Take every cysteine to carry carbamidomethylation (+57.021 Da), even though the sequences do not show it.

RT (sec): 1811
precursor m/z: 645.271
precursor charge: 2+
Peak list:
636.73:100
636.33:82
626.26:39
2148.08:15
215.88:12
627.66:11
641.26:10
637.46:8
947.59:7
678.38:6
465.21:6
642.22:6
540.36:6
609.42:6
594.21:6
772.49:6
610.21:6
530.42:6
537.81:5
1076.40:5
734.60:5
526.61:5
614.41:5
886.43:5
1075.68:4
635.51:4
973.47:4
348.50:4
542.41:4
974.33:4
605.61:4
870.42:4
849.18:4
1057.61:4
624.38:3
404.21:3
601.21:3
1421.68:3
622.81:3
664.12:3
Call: SQTSNMTDYDK [very high]
Modified residues: none
Calculated monoisotopic mass: 1288.5241 Da
Intensity explained: 37%
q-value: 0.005
Source protein: AMP-binding enzyme (dnm_063620, A0A975BRD5)
Taxon: Desulfonema magnum
Observed mass: 1288.527 Da
Residues whose order the peaks leave open: S1-Q2, D8-K11
Matched peaks: 636.73 p-H2O++ | 215.88 b(2) | 641.26 y(5) | 540.36 y(4) | 772.49 y(6) | 537.81 y(9)++ | 886.43 y(7) | 973.47 y(8) | 1057.61 y(9)-NH3 | 624.38 y(5)-NH3 | 404.21 b(4)

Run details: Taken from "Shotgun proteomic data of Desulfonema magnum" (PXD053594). The sample analysed here came from Desulfonema magnum str. Montpellier. Experimental condition: material: cells; medium: 3-phenylpropanoate; extract: whole-cell lysate, in-solution tryptic digest (shotgun). Cleavage enzyme: trypsin. Mass spectrometer used: Bruker Daltonics amaZon series. Expect fragment mass errors of up to 0.5 m/z.